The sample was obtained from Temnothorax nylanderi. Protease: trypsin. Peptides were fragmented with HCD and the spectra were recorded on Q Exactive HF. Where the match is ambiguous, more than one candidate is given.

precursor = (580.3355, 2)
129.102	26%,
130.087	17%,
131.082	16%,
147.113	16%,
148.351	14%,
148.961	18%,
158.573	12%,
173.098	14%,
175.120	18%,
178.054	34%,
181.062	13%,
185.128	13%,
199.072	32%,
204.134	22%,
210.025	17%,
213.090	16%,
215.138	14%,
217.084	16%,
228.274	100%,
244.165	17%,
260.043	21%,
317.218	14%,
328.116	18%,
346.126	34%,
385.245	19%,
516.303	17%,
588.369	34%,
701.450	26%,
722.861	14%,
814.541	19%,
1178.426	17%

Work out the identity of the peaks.
147.113 is y1 +K | 204.134 is y2 +G | 317.218 is y3 +L | 244.165 is y5^2+ +GL | 588.369 is y6 +T | 701.450 is y7 +L | 814.541 is y8 +I | 217.084 is b2 +[+42.0106]-SS | 346.126 is b3 +E | 129.102 is y1-H2O | 130.087 is y1-NH3 | 199.072 is b2-H2O | 328.116 is b3-H2O | 385.245 is internal-ILTG

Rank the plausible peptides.
1. [+42.0106]-SSEILTGLLGK [near certain, 99%]

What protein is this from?
Fatty acid-binding protein, muscle (LOC112452146, A0A6J1PFF4, Temnothorax curvispinosus), residues 2 to 12; number of other genes with the same peptide: 1.

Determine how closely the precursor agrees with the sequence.
The theoretical value, m/z 580.3321, yields a relative error of +5.9 ppm.